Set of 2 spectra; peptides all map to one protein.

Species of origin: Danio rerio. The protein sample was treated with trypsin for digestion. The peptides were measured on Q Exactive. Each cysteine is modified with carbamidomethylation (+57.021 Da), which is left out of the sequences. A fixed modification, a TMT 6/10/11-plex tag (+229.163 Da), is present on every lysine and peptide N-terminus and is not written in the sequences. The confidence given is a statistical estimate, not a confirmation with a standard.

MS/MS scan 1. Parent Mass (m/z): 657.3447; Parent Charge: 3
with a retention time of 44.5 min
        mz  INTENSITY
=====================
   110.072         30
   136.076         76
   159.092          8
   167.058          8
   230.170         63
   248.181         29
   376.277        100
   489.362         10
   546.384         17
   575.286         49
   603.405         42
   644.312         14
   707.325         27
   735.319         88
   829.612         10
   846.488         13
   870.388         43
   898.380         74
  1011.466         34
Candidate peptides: {"TEDCYLLDQGGIK": "confident"}
Peak identities:
136.076	immonium Y
230.170	cleaved tag
376.277	y1
489.362	y2
546.384	y3
575.286	b3
603.405	y4
707.325	a4
735.319	b4
846.488	y6
870.388	a5
898.380	b5
1011.466	b6

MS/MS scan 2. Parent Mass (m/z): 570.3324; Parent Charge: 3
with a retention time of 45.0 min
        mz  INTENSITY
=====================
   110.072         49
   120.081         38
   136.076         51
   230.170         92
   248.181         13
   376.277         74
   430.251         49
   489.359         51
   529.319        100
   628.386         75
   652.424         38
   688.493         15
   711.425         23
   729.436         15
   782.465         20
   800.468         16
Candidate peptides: {"EAVVTAQEYLK": "confident"}
Peak identities:
136.076	immonium Y
230.170	cleaved tag
376.277	y1
430.251	b2
489.359	y2
529.319	b3
628.386	b4
652.424	y3
711.425	b5-H2O
729.436	b5
782.465	b6-H2O
800.468	b6

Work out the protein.
Villin-1 (vil1, F1QVU3).

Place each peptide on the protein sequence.
TEDCYLLDQGGIK (284-296), EAVVTAQEYLK (675-685).

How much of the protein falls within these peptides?
24 of 834 amino acid residues (3%).